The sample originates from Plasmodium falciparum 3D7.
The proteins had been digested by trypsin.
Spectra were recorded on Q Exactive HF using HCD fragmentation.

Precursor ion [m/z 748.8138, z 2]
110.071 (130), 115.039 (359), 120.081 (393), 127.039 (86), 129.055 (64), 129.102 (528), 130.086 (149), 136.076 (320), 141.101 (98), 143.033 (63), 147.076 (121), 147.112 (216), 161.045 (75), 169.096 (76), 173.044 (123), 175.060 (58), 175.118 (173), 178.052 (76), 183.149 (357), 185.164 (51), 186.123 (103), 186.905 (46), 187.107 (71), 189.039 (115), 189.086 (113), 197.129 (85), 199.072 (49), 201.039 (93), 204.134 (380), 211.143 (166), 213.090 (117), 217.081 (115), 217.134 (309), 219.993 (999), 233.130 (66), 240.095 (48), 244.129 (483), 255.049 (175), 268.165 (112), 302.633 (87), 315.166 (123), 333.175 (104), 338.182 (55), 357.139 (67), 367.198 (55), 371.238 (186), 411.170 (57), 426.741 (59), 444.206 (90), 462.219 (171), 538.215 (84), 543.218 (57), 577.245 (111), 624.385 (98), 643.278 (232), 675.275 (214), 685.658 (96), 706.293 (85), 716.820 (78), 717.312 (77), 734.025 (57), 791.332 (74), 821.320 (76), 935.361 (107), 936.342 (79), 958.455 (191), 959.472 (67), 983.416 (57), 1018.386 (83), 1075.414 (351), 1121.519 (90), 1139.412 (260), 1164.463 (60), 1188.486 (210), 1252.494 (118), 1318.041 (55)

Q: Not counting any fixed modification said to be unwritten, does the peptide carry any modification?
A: Yes, namely oxidation on M5.

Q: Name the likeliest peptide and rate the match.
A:
1. FPLGM[+15.9949]NDEDEEGK (very high)

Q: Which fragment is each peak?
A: imm F 120.081; y1-H2O 129.102; y1-NH3 130.086; y1 147.112; y2-H2O 186.123; y2-NH3 187.107; y2 204.134; a2 217.134; internal PLG 268.165; y3-H2O 315.166; y3 333.175; y4-H2O 444.206; y4 462.219; y5 577.245; y12-CH4SO++ 643.278; y12++ 675.275; y6 706.293; b7 791.332; y7 821.320; y8 935.361; b9-NH3 1018.386; y10-CH4SO 1075.414; y10 1139.412; b10 1164.463; y11 1252.494

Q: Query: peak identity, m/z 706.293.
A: m/z 706.293 is y6: the last 6 residues (EDEEGK), charge 1+.

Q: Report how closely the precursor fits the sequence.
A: The expected m/z is 748.8141, making the error -0.4 ppm.